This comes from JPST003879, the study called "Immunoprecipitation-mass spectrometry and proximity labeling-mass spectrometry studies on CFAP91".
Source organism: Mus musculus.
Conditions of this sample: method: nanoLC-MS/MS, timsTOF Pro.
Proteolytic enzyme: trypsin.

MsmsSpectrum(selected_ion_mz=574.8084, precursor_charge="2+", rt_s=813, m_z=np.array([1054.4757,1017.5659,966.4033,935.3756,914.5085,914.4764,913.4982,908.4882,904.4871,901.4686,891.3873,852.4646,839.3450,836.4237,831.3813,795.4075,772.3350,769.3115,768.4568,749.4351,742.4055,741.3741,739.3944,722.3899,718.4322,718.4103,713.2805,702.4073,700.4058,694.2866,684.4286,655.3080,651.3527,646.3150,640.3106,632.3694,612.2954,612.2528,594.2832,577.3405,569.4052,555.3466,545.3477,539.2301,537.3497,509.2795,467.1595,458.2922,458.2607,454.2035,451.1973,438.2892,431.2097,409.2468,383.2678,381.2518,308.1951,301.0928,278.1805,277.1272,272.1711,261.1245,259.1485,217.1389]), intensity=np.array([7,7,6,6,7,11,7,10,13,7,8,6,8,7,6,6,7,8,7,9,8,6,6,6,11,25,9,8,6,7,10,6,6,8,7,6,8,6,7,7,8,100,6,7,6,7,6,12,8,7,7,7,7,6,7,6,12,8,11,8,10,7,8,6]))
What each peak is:
| m/z | ion |
|---|---|
| 555.3466 | y5 |
| 718.4103 | y6 |
| 904.4871 | y7 |
| 308.1951 | int PPL |
| 458.2922 | y4 |
| 278.1805 | y5++ |
| 431.2097 | b3 |
| 594.2832 | b4 |
| 901.4686 | b7 |
| 1017.5659 | y8 |
| 217.1389 | a2 |
| 700.4058 | y6-H2O |
| 537.3497 | y5-H2O |
Putative IDs: {"MIWYPPLTK": "99%"}
PTMs: none; Theoretical neutral mass: 1147.6100 Da; Bonds covered: 6 of 8; Protein match: Cilia- and flagella-associated protein 251 (Cfap251, E9Q743); Position in protein: 949-957; Species: Mus musculus; Termini: one end was not made by the enzyme